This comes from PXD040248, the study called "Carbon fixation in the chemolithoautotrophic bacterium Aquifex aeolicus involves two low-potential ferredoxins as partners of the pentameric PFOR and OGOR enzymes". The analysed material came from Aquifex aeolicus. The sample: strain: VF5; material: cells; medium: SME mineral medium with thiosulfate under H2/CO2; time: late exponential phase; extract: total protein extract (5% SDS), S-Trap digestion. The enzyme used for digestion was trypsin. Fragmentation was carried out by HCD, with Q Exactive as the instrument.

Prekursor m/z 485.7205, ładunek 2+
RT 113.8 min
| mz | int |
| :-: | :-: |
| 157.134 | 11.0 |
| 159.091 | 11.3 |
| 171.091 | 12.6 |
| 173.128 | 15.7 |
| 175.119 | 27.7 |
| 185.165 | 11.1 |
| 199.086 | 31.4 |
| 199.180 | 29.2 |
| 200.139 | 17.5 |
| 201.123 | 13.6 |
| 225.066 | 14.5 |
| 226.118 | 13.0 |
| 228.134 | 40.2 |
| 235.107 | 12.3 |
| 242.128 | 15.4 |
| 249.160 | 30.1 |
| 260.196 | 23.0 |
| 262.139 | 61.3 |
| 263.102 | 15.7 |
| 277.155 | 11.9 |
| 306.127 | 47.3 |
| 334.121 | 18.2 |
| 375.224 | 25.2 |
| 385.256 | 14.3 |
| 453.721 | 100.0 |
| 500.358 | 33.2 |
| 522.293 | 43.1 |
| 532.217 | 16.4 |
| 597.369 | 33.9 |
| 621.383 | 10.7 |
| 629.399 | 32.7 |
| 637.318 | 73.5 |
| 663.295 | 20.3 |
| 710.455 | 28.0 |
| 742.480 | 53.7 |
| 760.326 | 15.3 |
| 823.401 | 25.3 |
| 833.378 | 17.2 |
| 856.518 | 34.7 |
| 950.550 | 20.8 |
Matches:
1. M(+15.99)WDFLDK | 99%
Mods: oxidation on M1; Formula: C45H63N9O13S; Mass error: -0.2 ppm; Explained intensity: 40%; Bond coverage: 5 of 6; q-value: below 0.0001; Taxon: Aquifex aeolicus; Measured neutral mass: 969.426 Da
Assignments: 159.091 -> imm. W, 262.139 -> y2+, 306.127 -> a2+, 334.121 -> b2+, 375.224 -> y3+, 453.721 -> p-CH4SO++, 522.293 -> y4+, 532.217 -> b4-CH4SO+, 637.318 -> y5+, 760.326 -> b6-CH4SO+, 823.401 -> y6+